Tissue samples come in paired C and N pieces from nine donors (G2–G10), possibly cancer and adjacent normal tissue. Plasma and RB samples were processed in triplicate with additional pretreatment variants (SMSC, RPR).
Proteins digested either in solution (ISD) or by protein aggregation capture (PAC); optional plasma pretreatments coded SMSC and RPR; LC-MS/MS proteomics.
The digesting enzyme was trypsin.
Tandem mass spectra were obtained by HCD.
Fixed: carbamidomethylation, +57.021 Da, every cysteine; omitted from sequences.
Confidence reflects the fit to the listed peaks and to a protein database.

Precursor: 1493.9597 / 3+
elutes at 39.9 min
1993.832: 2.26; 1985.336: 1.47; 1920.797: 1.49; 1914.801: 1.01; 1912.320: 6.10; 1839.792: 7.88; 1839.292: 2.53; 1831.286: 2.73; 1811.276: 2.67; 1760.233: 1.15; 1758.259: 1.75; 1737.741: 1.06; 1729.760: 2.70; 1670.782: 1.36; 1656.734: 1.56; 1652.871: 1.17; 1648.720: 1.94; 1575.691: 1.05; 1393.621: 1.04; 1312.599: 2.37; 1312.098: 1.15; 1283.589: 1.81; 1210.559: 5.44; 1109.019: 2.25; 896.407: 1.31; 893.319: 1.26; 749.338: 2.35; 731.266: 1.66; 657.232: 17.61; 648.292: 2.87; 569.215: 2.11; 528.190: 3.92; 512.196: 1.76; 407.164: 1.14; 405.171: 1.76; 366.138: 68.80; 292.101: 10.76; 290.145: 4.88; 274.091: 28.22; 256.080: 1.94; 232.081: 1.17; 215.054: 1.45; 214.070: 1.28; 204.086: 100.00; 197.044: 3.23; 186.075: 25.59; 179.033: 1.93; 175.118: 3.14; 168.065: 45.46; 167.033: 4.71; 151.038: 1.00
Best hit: SLGSGGSVSQLFSN[Glycan:HexNAc5Hex5Fuc1NeuAc1]FTGSVDDR
Probability correct: 0.90
PTMs: an N-glycan of composition HexNAc5Hex5Fuc1NeuAc1 on N14
Elemental formula: C180H287N33O98
Calculated monoisotopic mass: 4478.8489 Da
Precursor error: +1.9 ppm
Share of listed intensity explained: 83%
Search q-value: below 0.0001
Neutral mass: 4478.857 Da
Fragment annotation: ox HexNAc-2H2O (168.065), y1 (175.118), ox HexNAc-H2O (186.075), ox HexNAc (204.086), ox NeuAc-H2O (274.091), y2 (290.145), ox NeuAc (292.101), ox HexHexNAc (366.138), y3 (405.171), ox HexHexNAcFuc (512.196), ox Hex2HexNAc (528.190), y6 (648.292), ox HexHexNAcNeuAc (657.232), y7 (749.338), y8 (896.407), Y0++ (1109.019), Y1++ (1210.559), Y1+Fuc++ (1283.589), Y2++ (1312.098), Y2++ 13C (1312.599)